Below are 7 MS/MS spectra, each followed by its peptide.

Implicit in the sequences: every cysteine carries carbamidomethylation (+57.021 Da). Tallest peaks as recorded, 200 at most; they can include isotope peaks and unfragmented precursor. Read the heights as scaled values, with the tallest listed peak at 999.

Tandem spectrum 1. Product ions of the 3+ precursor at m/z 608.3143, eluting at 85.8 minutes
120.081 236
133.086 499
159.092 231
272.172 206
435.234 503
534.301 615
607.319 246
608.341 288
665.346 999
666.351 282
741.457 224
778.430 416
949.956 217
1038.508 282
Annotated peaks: 159.092 -> immonium W, 272.172 -> y2, 435.234 -> y3, 534.301 -> y4, 665.346 -> y5, 666.351 -> y5 isotope, 778.430 -> y6, 1038.508 -> y8
Shortlist:
1. EIVSGWLEMLMVYPR, probability 0.90
Calculated monoisotopic mass: 1821.9157 Da
Error: +2.9 ppm
Explained intensity: 67%
Bonds covered: 6 of 14
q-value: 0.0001

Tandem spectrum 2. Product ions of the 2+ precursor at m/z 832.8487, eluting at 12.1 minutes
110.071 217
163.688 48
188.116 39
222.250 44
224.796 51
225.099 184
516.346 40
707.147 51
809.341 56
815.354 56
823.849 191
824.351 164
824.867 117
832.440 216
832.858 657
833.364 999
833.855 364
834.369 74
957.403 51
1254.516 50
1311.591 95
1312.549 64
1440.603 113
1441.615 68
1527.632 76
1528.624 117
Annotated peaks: 110.071 -> immonium H, 225.099 -> b2, 809.341 -> y6, 823.849 -> p-H2O^2+, 824.351 -> p-H2O^2+ isotope, 1440.603 -> y12, 1441.615 -> y12 isotope, 1527.632 -> y13, 1528.624 -> y13 isotope
Shortlist:
1. HSEGPSNFCSICNR, probability 0.90
Calculated monoisotopic mass: 1663.6831 Da
Error: -0.2 ppm
Explained intensity: 28%
Bonds covered: 3 of 13
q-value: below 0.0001

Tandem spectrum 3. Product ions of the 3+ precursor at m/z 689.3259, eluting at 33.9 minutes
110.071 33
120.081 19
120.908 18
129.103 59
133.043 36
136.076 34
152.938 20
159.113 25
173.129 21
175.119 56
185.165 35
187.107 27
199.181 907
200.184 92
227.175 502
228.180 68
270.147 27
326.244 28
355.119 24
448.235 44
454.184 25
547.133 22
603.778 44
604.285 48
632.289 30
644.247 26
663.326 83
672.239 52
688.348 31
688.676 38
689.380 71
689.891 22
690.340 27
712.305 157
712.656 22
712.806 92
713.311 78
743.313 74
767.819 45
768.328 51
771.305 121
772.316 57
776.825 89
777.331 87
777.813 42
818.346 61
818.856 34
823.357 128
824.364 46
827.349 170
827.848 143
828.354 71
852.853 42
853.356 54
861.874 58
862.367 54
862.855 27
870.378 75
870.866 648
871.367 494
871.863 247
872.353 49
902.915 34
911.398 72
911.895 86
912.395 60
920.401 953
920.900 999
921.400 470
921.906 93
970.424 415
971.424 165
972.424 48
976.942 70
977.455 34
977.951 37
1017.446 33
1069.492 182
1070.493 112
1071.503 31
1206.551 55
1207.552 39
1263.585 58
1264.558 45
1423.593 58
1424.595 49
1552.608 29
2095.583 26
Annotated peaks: 110.071 -> immonium H, 120.081 -> immonium F, 133.043 -> immonium C(cam), 159.113 -> int VS-CO, 175.119 -> y1, 187.107 -> int VS, 199.181 -> a2, 200.184 -> a2 isotope, 227.175 -> b2, 228.180 -> b2 isotope, 326.244 -> b3, 355.119 -> int CGH, 448.235 -> y3, 454.184 -> int CGHV, 603.778 -> y9^2+, 604.285 -> y9^2+ isotope, 632.289 -> y10^2+, 663.326 -> y5, 712.305 -> y11^2+, 712.806 -> y11^2+ isotope, 713.311 -> y11^2+ 2nd isotope, 767.819 -> y12-H2O^2+, 776.825 -> y12^2+, 777.331 -> y12^2+ isotope, 818.346 -> y13-H2O^2+, 823.357 -> y6, 824.364 -> y6 isotope, 827.349 -> y13^2+, 827.848 -> y13^2+ isotope, 828.354 -> y13^2+ 2nd isotope, 870.866 -> y14^2+, 871.367 -> y14^2+ isotope, 871.863 -> y14^2+ 2nd isotope, 911.398 -> y15-H2O^2+, 911.895 -> y15-H2O^2+ isotope, 912.395 -> y15-H2O^2+ 2nd isotope, 920.401 -> y15^2+, 920.900 -> y15^2+ isotope, 921.400 -> y15^2+ 2nd isotope, 921.906 -> y15^2+ 3rd isotope, 970.424 -> y7, 971.424 -> y7 isotope, 972.424 -> y7 2nd isotope, 976.942 -> y16^2+, 1069.492 -> y8, 1070.493 -> y8 isotope, 1071.503 -> y8 2nd isotope, 1206.551 -> y9, 1207.552 -> y9 isotope, 1423.593 -> y11, 1424.595 -> y11 isotope
Shortlist:
1. LIVSTECGHVFCSQCLR, probability 0.99
Calculated monoisotopic mass: 2064.9543 Da
Error: +0.7 ppm
Explained intensity: 85%
Bonds covered: 14 of 16
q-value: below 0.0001

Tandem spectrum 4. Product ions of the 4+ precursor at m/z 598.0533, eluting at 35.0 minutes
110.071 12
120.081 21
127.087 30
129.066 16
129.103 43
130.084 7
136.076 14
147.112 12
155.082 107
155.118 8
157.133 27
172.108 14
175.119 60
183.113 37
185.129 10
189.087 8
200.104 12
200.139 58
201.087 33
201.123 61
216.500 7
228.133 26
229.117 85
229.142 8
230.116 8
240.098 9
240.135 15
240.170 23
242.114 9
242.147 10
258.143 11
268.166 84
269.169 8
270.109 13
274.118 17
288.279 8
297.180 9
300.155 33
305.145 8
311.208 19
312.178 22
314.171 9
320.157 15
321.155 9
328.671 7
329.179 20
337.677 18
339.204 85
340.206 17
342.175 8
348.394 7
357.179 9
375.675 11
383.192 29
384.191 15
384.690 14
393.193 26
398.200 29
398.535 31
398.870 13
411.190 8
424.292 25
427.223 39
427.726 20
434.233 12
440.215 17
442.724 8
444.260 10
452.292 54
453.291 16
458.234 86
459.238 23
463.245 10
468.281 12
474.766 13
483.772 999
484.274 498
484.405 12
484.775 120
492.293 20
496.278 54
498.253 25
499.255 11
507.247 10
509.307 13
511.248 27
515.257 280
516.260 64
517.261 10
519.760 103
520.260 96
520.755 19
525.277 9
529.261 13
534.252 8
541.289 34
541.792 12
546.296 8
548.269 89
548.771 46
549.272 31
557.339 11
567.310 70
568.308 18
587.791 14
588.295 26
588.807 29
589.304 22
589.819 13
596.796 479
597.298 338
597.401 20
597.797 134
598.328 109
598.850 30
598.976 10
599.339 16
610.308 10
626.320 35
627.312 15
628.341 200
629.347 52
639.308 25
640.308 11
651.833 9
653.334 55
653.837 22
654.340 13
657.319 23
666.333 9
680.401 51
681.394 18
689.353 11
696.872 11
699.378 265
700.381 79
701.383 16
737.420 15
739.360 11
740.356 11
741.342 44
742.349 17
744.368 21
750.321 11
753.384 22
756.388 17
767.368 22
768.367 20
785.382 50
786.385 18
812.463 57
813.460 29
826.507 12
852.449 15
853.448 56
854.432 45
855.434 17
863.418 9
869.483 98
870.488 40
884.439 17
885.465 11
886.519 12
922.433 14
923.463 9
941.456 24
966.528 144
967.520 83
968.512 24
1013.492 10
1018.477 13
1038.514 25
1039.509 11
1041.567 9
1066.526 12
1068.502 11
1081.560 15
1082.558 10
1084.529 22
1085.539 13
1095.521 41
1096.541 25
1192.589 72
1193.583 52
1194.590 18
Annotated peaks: 110.071 -> immonium H, 175.119 -> y1, 240.135 -> b2-H2O, 242.114 -> int GPS, 258.143 -> b2, 268.166 -> int LPG, 269.169 -> int LPG isotope, 300.155 -> int VEA, 305.145 -> y4-NH3^2+, 312.178 -> y2, 314.171 -> int EAL, 320.157 -> b6-H2O^2+, 329.179 -> b3, 339.204 -> int ALPG, 340.206 -> int ALPG isotope, 357.179 -> int QVE, 393.193 -> b7^2+, 398.200 -> y10^3+, 398.535 -> y10^3+ isotope, 398.870 -> y10^3+ 2nd isotope, 440.215 -> b4-H2O, 442.724 -> b8^2+, 498.253 -> y3, 499.255 -> y3 isotope, 507.247 -> b9^2+, 511.248 -> b5-H2O, 519.760 -> y8^2+, 520.260 -> y8^2+ isotope, 529.261 -> b5, 534.252 -> b10-NH3^2+, 548.269 -> y9^2+, 548.771 -> y9^2+ isotope, 549.272 -> y9^2+ 2nd isotope, 587.791 -> y10-H2O^2+, 626.320 -> y4, 639.308 -> b6-H2O, 640.308 -> b6-H2O isotope, 653.334 -> y11^2+, 653.837 -> y11^2+ isotope, 654.340 -> y11^2+ 2nd isotope, 657.319 -> b6, 741.342 -> y5, 742.349 -> y5 isotope, 744.368 -> y13-H2O^2+, 753.384 -> y13^2+, 767.368 -> b7-H2O, 768.367 -> b7-H2O isotope, 785.382 -> b7, 786.385 -> b7 isotope, 854.432 -> y6, 855.434 -> y6 isotope, 884.439 -> b8, 923.463 -> y7-H2O, 941.456 -> y7, 1013.492 -> b9, 1038.514 -> y8, 1039.509 -> y8 isotope, 1066.526 -> y19^2+, 1084.529 -> b10, 1085.539 -> b10 isotope, 1095.521 -> y9, 1192.589 -> y10, 1193.583 -> y10 isotope, 1194.590 -> y10 2nd isotope
Shortlist:
1. EKAEAQQVEALPGPSLDQWHR, probability 0.99
Calculated monoisotopic mass: 2388.1822 Da
Error: +0.8 ppm
Explained intensity: 23%
Bonds covered: 18 of 20
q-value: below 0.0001

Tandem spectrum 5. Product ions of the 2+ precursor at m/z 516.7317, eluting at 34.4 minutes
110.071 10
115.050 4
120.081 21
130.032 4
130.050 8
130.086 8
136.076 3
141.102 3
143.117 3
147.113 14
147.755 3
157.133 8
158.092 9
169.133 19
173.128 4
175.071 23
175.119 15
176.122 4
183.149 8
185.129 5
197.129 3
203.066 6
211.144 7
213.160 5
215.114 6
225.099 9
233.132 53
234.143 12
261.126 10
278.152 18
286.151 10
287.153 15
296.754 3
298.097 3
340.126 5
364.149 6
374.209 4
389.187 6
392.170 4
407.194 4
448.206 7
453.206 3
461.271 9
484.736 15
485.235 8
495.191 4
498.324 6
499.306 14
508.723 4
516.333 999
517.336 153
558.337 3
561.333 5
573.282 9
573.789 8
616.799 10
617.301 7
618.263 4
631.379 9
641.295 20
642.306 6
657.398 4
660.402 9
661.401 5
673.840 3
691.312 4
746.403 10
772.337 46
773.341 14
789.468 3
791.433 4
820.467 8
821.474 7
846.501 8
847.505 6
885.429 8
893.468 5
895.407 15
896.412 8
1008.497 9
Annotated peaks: 120.081 -> immonium F, 130.086 -> y1-NH3, 147.113 -> y1, 197.129 -> b2-CH4SO, 233.132 -> a2, 261.126 -> b2, 278.152 -> y2, 364.149 -> int SFE, 389.187 -> y3-H2O, 392.170 -> b3, 407.194 -> y3, 484.736 -> p-CH4SO^2+, 485.235 -> p-CH4SO^2+ isotope, 495.191 -> int MSFE, 641.295 -> y5, 691.312 -> b6-CH4SO, 772.337 -> y6, 773.341 -> y6 isotope, 885.429 -> y7
Shortlist:
1. M[Oxidation]IMSFEMK, probability 0.99
Calculated monoisotopic mass: 1031.4490 Da
Error: -0.1 ppm
Explained intensity: 14%
Bonds covered: 6 of 7
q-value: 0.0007

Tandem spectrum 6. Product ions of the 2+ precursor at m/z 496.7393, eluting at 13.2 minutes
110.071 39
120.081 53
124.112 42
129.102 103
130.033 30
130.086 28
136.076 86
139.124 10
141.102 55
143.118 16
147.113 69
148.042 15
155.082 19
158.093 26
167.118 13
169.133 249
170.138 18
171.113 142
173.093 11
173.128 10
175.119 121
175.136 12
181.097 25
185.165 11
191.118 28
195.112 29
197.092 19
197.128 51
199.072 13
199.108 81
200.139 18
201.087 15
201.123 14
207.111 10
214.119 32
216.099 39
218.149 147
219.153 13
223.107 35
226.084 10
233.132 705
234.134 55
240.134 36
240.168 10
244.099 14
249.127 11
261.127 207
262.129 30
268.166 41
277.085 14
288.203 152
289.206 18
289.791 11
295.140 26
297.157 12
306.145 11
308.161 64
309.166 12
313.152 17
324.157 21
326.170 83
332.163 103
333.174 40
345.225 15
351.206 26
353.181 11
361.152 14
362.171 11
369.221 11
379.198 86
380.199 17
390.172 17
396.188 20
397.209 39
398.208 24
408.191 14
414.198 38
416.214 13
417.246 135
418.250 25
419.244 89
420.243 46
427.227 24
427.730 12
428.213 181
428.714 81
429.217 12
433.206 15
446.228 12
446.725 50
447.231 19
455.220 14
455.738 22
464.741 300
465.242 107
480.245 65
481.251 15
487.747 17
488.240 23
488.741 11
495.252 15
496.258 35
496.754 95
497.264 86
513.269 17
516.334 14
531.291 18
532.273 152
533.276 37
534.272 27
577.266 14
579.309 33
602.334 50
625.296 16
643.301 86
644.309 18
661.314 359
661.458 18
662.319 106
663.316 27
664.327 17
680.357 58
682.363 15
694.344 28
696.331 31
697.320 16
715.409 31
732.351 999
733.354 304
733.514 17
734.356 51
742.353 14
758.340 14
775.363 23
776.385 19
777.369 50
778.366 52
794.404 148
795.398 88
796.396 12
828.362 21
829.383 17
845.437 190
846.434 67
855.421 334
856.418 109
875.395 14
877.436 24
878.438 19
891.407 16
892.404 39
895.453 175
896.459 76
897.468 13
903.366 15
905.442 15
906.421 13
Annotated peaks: 158.093 -> y1-NH3, 173.093 -> int AE-CO, 175.119 -> y1, 197.128 -> b2-CH4SO, 201.087 -> int AE, 233.132 -> a2, 234.134 -> a2 isotope, 261.127 -> b2, 262.129 -> b2 isotope, 268.166 -> b3-CH4SO, 288.203 -> y2, 289.206 -> y2 isotope, 332.163 -> b3, 397.209 -> b4-CH4SO, 417.246 -> y3, 418.250 -> y3 isotope, 464.741 -> p-CH4SO^2+, 465.242 -> p-CH4SO^2+ isotope, 532.273 -> y4, 533.276 -> y4 isotope, 643.301 -> y5-H2O, 644.309 -> y5-H2O isotope, 661.314 -> y5, 662.319 -> y5 isotope, 732.351 -> y6, 733.354 -> y6 isotope, 734.356 -> y6 2nd isotope, 845.437 -> y7, 846.434 -> y7 isotope
Shortlist:
1. M[Oxidation]LAEDELR, probability 0.99
Calculated monoisotopic mass: 991.4644 Da
Error: -0.4 ppm
Explained intensity: 48%
Bonds covered: 7 of 7
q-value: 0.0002

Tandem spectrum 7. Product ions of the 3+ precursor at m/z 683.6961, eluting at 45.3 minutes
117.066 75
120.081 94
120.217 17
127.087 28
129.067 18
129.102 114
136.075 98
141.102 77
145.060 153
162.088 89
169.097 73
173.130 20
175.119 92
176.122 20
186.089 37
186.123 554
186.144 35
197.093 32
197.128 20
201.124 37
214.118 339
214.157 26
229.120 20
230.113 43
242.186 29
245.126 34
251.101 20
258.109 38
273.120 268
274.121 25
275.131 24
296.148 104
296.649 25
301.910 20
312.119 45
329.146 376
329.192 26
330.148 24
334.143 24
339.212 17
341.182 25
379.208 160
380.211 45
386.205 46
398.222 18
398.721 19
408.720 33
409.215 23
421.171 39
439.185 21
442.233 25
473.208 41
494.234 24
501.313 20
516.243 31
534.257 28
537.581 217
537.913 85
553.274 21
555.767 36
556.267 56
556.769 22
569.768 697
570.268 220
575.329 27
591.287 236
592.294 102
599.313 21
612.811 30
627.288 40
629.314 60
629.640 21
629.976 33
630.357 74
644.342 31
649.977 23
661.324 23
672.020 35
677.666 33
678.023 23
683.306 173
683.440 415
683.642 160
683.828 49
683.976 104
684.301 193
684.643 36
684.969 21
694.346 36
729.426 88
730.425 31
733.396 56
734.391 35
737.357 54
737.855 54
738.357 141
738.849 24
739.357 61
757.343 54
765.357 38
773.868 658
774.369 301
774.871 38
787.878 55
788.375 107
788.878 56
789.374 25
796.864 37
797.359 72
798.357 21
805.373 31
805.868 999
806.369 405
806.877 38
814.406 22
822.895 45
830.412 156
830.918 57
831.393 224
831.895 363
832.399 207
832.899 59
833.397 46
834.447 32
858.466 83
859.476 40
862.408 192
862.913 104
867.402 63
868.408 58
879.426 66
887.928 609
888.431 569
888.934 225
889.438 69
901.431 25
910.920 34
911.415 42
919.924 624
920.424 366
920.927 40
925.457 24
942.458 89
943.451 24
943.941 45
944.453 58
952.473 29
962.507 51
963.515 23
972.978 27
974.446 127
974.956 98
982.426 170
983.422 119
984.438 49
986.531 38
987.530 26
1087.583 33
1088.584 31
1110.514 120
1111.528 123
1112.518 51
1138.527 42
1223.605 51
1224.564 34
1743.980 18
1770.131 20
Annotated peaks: 120.081 -> immonium F, 175.119 -> y1, 176.122 -> y1 isotope, 408.720 -> b8-H2O^2+, 409.215 -> b8-NH3^2+, 501.313 -> y4, 575.329 -> b5, 599.313 -> y10-H2O^2+, 630.357 -> y5, 678.023 -> p-NH3^3+, 729.426 -> y6, 730.425 -> y6 isotope, 733.396 -> b7, 822.895 -> b15-H2O^2+, 834.447 -> b8, 858.466 -> y7, 859.476 -> y7 isotope, 962.507 -> b9, 963.515 -> b9 isotope, 986.531 -> y8, 987.530 -> y8 isotope, 1087.583 -> y9, 1088.584 -> y9 isotope
Shortlist:
1. RTGLFSATQTQEVENLVR, probability 0.90
Calculated monoisotopic mass: 2048.0651 Da
Error: +0.7 ppm
Explained intensity: 6%
Bonds covered: 10 of 17
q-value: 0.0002

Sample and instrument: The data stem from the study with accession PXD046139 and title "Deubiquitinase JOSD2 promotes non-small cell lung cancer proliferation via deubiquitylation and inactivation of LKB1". The sample originates from Homo sapiens. The sample: material: cell lysate affinity pull-down. Enzyme: trypsin. Peptides were fragmented with HCD and the spectra were recorded on Q Exactive Plus.